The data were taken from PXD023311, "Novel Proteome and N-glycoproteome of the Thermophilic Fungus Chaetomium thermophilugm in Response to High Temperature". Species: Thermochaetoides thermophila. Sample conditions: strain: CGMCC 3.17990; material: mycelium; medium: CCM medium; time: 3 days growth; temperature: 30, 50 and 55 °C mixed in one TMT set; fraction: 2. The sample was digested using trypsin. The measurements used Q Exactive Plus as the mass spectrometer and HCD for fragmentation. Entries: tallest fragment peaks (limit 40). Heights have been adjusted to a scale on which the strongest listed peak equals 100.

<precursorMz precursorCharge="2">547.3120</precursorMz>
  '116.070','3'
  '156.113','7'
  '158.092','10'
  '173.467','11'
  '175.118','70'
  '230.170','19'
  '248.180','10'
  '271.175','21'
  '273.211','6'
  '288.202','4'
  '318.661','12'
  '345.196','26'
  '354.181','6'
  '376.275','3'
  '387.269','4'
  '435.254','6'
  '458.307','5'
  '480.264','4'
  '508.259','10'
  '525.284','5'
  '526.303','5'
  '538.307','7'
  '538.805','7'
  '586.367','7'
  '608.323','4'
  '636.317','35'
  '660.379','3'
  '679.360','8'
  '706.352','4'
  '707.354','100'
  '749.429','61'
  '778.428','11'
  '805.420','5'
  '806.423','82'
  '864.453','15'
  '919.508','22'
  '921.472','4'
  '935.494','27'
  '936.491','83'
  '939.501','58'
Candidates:
  [TMT6plex]-DYQAVIR - almost certain
Mods: a TMT 6/10/11-plex tag on the N-terminus
Theoretical neutral mass: 1092.6130 Da
Bond coverage: 6 of 6
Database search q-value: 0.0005
From protein: 2-isopropylmalate synthase (CTHT_0012270, G0S142)
Protein positions: 381-387
Taxon: Chaetomium thermophilum
Observed mass: 1092.609 Da
Fragment matches: 158.09: y1-NH3 | 175.12: y1 | 230.17: cleaved tag | 271.18: y2-NH3 | 288.20: y2 | 345.20: b1 | 387.27: y3 | 458.31: y4 | 480.26: a2 | 508.26: b2 | 538.31: precursor-H2O++ | 538.81: precursor-H2O++ iso1 | 586.37: y5 | 608.32: a3 | 636.32: b3 | 679.36: a4 | 707.35: b4 | 749.43: y6 | 778.43: a5 | 806.42: b5 | 919.51: b6